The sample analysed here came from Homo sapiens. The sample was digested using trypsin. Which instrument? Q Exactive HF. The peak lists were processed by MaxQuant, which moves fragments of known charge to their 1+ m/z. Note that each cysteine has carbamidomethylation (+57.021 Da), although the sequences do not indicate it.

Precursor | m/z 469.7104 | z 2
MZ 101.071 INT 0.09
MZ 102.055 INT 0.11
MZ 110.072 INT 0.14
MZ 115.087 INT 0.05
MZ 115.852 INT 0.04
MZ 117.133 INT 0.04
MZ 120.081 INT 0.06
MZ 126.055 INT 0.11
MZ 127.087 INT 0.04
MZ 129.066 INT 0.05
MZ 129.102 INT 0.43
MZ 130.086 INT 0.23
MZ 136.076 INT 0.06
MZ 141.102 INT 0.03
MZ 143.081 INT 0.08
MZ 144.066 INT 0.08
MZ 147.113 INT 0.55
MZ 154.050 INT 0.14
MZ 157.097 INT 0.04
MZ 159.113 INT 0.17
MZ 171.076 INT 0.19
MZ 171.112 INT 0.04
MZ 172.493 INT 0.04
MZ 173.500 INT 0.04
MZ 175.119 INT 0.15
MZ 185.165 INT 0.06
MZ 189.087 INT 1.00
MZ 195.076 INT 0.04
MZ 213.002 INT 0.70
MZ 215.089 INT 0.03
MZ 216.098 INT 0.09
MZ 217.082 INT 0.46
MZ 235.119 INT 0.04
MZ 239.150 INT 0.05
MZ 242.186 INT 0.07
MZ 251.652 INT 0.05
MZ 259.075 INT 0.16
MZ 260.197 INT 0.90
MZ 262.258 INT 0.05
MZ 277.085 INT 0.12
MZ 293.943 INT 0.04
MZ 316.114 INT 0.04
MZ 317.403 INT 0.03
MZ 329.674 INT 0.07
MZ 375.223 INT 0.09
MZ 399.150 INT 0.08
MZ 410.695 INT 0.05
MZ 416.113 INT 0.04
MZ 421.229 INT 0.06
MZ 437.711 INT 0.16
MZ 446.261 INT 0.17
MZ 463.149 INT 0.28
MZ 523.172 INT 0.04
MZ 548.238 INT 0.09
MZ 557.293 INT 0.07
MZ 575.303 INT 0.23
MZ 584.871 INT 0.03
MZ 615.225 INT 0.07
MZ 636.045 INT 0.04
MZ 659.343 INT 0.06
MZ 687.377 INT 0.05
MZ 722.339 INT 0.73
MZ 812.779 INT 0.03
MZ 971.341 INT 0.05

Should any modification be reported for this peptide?
Yes, the peptide is modified: oxidation on M3.

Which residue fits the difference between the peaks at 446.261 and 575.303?
The difference is 129.042, which corresponds to glutamate (E), residue mass 129.043.

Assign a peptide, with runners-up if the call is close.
{"SEM[Oxidation]EADIK": 0.99}

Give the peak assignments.
imm. E	102.06
y1-H2O	129.10
y1-NH3	130.09
y1	147.11
a2	189.09
b2	217.08
y2-H2O	242.19
int. EM[Oxidation]-H2O	259.08
y2	260.20
int. EM[Oxidation]	277.09
int. EAD	316.11
y3	375.22
precursor-CH4SO++	437.71
y4	446.26
int. M[Oxidation]EAD	463.15
y5-H2O	557.29
y5	575.30
b6-CH4SO	615.23
y6	722.34